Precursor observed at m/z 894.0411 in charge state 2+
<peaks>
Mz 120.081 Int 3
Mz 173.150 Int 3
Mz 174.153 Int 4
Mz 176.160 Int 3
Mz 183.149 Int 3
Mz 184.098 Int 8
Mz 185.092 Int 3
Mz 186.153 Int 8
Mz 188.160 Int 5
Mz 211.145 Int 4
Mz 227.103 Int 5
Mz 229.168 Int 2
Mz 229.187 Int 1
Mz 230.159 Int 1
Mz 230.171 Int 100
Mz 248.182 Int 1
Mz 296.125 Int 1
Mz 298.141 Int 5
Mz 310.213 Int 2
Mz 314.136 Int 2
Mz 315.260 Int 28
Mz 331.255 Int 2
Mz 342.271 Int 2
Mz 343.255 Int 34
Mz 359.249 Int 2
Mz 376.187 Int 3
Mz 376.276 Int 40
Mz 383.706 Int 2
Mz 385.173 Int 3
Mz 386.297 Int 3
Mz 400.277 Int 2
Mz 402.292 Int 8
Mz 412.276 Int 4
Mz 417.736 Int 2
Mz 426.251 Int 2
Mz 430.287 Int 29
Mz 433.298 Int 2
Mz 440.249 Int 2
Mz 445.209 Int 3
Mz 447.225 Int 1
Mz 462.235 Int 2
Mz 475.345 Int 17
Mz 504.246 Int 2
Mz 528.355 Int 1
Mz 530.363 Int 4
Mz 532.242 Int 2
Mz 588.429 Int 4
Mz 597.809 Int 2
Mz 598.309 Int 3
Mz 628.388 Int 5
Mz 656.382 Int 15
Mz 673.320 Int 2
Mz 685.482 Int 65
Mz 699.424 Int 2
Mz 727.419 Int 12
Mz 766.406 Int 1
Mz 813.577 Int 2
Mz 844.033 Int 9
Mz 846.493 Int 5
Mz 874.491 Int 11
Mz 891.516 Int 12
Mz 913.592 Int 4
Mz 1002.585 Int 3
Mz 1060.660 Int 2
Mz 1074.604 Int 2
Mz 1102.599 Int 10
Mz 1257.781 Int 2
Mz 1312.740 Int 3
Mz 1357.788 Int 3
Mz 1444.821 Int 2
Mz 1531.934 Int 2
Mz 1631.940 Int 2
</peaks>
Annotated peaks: 376.276 y1, 475.345 y2, 588.429 y3, 685.482 y4, 913.592 y5, 1060.660 y6, 1357.788 y9, 1444.821 y10, 343.255 b1, 430.287 b2, 656.382 b4, 727.419 b5, 874.491 b6, 1102.599 b7, 1312.740 b9, 359.249 y1-NH3, 412.276 b2-H2O, 315.260 a1, 402.292 a2, 628.388 a4, 699.424 a5, 846.493 a6, 1074.604 a7, 183.149 int PL-CO, 185.092 int SP, 211.145 int PL, 227.103 int PE, 296.125 int SPE-H2O, 298.141 int PEA, 310.213 int PLV, 314.136 int SPE, 376.187 int FK(+100.02), 385.173 int SPEA, 445.209 int PEAF, 447.225 int AFK(+100.02), 673.320 int PEAFK(+100.02), 120.081 immonium F, 230.171 tag ion
Interpretation: (+229.16)-ISPEAFK(+100.02)PLVK(+229.16) 90%
Modifications: a TMT 6/10/11-plex tag on the N-terminus, succinylation on K7 and a TMT 6/10/11-plex tag on K11; Calculated mass: 1786.0646 Da; Explained intensity: 81%; Backbone bonds with an ion: 9 of 10; Source protein: Decorin (Dcn, P28654); Location: 115-125; Organism: Mus musculus; Residues the ladder does not order: P3-E4

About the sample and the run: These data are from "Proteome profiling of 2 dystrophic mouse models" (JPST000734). The sample was sourced from Mus musculus. The sample: strain: C57BL/6 background; material: tibialis anterior muscle; health: mixed: healthy and Duchenne muscular dystrophy models; time: 16 weeks of age; multiplexed genotypes: wild type, mdx, mdx52 (3 mice each); fraction: IEF fraction 56. Protein cleavage by trypsin. Fragment spectra were generated by HCD and measured on Q Exactive.